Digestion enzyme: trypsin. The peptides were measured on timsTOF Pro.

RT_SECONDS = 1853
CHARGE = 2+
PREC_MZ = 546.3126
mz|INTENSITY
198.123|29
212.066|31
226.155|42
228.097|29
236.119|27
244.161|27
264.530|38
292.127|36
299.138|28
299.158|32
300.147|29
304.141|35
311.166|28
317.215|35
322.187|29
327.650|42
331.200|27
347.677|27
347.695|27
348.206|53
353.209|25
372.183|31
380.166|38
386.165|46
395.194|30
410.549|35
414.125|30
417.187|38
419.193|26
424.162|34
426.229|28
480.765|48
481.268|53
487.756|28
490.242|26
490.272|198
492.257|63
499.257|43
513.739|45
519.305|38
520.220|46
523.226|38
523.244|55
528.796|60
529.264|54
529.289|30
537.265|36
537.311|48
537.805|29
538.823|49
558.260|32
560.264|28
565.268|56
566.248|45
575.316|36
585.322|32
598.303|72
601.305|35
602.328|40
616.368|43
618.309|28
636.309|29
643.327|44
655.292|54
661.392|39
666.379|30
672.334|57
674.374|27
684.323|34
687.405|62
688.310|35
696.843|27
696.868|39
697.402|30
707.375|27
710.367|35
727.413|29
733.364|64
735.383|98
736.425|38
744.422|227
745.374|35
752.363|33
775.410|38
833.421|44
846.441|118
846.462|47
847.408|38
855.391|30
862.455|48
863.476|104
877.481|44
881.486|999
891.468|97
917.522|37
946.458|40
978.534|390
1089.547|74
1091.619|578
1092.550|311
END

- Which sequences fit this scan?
  LPHGAAIDAVK
P(correct): 99%

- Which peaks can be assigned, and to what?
  y9 881.486, precursor 1091.619, y10 978.534, y8 744.422, b9 846.441, y9-H2O 863.476, y7 687.405, b3 348.206, y10-NH3(2+) 481.268, precursor-H2O(2+) 537.311, y10-H2O(2+) 480.765, y6 616.368, b8 775.410, y3 317.215, b6-H2O 529.289, precursor-NH3(2+) 537.805

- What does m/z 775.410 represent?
  The peak at m/z 775.410 is the ion b8, which here means the first 8 residues (LPHGAAID), charge 1+.

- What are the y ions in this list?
  y3, y6, y7, y8, y9 and y10.